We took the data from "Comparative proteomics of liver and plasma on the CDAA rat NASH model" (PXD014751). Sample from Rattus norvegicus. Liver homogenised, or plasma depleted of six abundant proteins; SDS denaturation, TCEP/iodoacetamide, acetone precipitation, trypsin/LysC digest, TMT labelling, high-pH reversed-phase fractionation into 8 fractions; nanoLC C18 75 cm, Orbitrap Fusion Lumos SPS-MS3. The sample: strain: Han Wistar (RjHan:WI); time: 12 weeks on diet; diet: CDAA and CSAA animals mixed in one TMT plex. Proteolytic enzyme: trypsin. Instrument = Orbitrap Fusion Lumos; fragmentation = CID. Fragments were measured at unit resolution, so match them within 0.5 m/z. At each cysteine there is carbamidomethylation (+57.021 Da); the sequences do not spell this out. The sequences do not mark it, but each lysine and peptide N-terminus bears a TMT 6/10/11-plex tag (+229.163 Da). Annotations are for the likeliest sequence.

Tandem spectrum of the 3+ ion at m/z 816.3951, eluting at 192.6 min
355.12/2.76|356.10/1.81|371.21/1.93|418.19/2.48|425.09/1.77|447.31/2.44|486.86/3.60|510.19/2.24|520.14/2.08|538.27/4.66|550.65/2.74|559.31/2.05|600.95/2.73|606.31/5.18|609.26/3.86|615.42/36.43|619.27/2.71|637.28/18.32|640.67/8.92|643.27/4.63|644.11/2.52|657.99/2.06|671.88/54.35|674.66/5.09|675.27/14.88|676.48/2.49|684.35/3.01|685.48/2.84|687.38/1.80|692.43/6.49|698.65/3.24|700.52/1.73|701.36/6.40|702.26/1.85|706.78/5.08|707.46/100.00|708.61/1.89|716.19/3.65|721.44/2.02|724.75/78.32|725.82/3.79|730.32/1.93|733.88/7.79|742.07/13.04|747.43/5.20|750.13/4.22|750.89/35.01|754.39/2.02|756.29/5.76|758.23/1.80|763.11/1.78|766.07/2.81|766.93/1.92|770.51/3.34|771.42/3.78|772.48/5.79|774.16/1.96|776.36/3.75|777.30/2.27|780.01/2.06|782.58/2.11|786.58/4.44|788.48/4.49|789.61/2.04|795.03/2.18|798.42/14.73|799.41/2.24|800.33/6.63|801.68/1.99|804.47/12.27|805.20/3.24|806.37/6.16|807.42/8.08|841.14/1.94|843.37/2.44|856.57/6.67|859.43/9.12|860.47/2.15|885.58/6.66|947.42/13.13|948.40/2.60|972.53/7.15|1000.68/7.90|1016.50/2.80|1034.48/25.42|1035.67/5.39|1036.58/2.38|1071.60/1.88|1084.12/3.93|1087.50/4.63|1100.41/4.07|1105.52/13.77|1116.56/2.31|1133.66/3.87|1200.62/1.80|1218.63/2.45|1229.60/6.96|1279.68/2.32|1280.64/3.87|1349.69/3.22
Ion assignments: y3 (418.19), y5 (606.31), a4 or b9(2+) (615.42), b4 (643.27), b4+i (644.11), b10(2+) (671.88), b11(2+) (707.46), b12-18(2+) (742.07), b12(2+) (750.89), y14(2+) (795.03), y7-18 (800.33), b6 or y15(2+) (859.43), y8 (947.42), y8+i (948.40), b7 (972.53), y9 (1034.48), y9+i (1035.67), b18(2+) (1084.12), y10 (1105.52), b19(2+) (1133.66), y11 (1218.63), b9 (1229.60)
Assignment: NADLSELQEIASEPDSTHVY
ID confidence: 90%
Lower-ranked matches: none found
Modifications: only the fixed ones
Calculated mass: 2446.1703 Da
Precursor error: -2.8 ppm
Share of listed intensity explained: 48%
Bonds covered: 11 of 19
Measured neutral mass: 2446.163 Da
Specificity: one end was not made by the enzyme
Stretches of unproven order: N1-L4, S5-E6, Q8-E9, E13-D15, S16-T17